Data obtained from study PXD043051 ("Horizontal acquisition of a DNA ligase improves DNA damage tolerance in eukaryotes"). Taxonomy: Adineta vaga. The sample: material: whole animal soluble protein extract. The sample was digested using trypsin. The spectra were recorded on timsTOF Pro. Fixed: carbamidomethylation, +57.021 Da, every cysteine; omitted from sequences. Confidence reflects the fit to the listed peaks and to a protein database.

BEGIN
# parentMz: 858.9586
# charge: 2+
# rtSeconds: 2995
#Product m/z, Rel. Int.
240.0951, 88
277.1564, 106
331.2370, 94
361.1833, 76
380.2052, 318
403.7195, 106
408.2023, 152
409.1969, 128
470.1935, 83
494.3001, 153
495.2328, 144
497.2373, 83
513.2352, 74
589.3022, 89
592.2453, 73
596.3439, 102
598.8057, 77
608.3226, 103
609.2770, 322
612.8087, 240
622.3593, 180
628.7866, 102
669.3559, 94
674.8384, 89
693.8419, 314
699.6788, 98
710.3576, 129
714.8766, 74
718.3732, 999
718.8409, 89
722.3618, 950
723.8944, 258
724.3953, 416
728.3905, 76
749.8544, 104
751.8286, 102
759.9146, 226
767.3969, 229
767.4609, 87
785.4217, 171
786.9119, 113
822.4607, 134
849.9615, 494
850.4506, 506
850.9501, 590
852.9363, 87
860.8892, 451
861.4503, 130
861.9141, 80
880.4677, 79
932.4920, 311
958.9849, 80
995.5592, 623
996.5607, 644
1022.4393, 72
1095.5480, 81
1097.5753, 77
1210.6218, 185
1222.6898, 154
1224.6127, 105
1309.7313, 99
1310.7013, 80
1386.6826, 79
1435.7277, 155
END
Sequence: AGAAHSNLPLYQYIAK [0.99]
Mass error: +1.8 ppm; Share of listed intensity explained: 56%; Bonds covered: 9 of 15
Annotation: {"y(3)": 331.2370, "y(4)": 494.3001, "y(5)": 622.3593, "y(6)": 785.4217, "y(8)": 995.5592, "y(10)": 1222.6898, "y(11)": 1309.7313, "y(12) 2+": 723.8944, "b(5)": 408.2023, "b(6)": 495.2328, "b(7)": 609.2770, "b(8)": 722.3618, "b(10)": 932.4920, "b(13)": 1386.6826, "b(13) 2+": 693.8419, "b(7)-NH3": 592.2453, "a(5)": 380.2052, "prec-H2O 2+": 849.9615, "prec-NH3 2+": 850.4506, "int LY": 277.1564, "y(12) 2+ iso1": 724.3953, "prec-NH3 2+ iso1": 850.9501, "y(8) iso1": 996.5607}